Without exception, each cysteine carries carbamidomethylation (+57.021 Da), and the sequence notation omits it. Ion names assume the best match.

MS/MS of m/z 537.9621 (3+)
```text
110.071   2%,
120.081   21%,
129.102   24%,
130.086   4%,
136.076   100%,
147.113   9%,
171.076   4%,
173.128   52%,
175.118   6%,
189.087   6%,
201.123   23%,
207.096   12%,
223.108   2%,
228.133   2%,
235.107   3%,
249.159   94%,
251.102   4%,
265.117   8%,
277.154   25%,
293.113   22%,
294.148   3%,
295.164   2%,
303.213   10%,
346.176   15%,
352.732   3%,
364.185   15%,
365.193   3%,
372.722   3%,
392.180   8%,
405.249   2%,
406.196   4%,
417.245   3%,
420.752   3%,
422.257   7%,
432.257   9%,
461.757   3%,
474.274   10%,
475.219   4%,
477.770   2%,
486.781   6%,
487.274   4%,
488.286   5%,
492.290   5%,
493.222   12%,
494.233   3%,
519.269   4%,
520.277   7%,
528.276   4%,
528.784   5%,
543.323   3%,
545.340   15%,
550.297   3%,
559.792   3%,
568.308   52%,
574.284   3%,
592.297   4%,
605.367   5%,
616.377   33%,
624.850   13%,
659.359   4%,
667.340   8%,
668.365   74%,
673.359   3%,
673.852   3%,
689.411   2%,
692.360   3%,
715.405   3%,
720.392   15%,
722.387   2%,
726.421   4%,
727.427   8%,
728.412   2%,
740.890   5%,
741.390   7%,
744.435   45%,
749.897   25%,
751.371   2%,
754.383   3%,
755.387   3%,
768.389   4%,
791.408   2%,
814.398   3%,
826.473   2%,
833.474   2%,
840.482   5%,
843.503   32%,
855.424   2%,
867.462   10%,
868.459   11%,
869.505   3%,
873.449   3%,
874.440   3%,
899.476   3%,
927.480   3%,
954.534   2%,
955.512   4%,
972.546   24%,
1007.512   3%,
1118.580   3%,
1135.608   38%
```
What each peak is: 129.10 y1-H2O, 130.09 y1-NH3, 136.08 imm. Y, 147.11 y1, 173.13 int SI-CO, 201.12 int SI, 223.11 int YS-CO, 228.13 int VQ, 249.16 a2, 251.10 int YS, 265.12 int YE-CO, 277.15 b2, 293.11 int YE, 303.21 y2, 346.18 b3-H2O, 364.19 b3, 372.72 y6 2+, 392.18 int YEV, 406.20 int IYE, 422.26 y7 2+, 432.26 y3, 477.77 y8-H2O 2+, 486.78 y8 2+, 545.34 y4, 559.79 y9-NH3 2+, 568.31 y9 2+, 616.38 y5, 624.85 y10 2+, 659.36 y11-H2O 2+, 668.37 y11 2+, 726.42 y6-H2O, 740.89 y12-H2O 2+, 741.39 y12-NH3 2+, 744.44 y6, 749.90 y12 2+, 751.37 b6-H2O, 826.47 y7-NH3, 843.50 y7, 954.53 y8-H2O, 955.51 y8-NH3, 972.55 y8, 1118.58 y9-NH3, 1135.61 y9
Assignment: LYSIYEVQALERK (99%)
Monoisotopic mass: 1610.8668 Da; Precursor mass error: -1.4 ppm; Intensity explained: 76%; Neutral mass: 1610.864 Da; Order not fixed by the main ion series: none

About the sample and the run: Conditions of this sample: run type: standard. The spectra were recorded with HCD fragmentation. No biological sample was used; the peptides were synthesised.